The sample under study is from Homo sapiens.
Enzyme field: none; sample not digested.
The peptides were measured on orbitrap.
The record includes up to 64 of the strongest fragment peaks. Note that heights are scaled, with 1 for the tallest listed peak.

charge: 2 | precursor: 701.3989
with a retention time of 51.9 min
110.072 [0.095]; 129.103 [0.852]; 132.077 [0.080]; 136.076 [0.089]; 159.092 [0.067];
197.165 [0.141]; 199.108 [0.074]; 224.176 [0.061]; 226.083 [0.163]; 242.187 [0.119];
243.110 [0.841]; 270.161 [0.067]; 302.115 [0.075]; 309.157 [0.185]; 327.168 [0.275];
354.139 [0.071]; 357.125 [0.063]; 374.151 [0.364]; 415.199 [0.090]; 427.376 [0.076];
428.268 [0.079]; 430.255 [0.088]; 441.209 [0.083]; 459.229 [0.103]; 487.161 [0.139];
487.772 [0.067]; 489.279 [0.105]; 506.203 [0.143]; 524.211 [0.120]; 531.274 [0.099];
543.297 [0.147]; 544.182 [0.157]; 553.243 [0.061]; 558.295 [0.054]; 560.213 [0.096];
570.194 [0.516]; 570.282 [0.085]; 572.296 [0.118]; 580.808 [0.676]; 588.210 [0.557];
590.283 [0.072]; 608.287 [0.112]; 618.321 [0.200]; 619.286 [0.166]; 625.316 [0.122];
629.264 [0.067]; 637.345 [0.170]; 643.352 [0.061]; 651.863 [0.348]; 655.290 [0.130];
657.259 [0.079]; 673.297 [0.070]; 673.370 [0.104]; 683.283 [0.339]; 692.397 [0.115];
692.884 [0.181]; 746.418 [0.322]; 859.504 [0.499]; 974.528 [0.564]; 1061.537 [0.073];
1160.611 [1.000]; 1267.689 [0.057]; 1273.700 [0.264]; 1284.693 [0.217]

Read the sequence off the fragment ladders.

The precursor's neutral mass is 1400.783 Da, given m/z 701.3989 and charge 2+.

y ladder, read from the C-terminal end, beginning with water plus a proton (19.018):
y ion 489.279: +470.261 = an open gap
y ion 618.321: +129.042 = E
y ion 746.418: +128.097 = K
y ion 859.504: +113.086 = L/I
y ion 974.528: +115.024 = D
y ion 1160.611: +186.083 = W
y ion 1273.700: +113.089 = L/I
Last y ion to MH+: 128.09 = K

Take a proton (1.007) as the start and read the b series from the N-terminus:
b2 242.187: +241.180 = a gap that could be K + L/I
b3 428.268: +186.081 = W
b4 543.297: +115.029 = D

Partial sequence: KLWDLKE[470.261]. Mass does not tell L from I, so L stands for either.

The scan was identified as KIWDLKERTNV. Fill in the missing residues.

RTNV weighs 470.260, for the gap of 470.261.
The peptide's calculated mass is 1400.778 Da.

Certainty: 0.99
Fragment annotation: W immonium at 159.092 | b(2)-H2O at 224.176 | b(2) at 242.187 | int. WD at 302.115 | int. IWD at 415.199 | b(3) at 428.268 | y(7)++ at 430.255 | y(8)++ at 487.772 | y(4) at 489.279 | b(4) at 543.297 | y(9)-NH3++ at 572.296 | y(9)++ at 580.808 | y(5) at 618.321 | y(10)++ at 637.345 | precursor-H2O++ at 692.397 | precursor-NH3++ at 692.884 | y(6) at 746.418 | y(7) at 859.504 | y(8) at 974.528 | y(9) at 1160.611 | b(10)-NH3 at 1267.689 | y(10) at 1273.700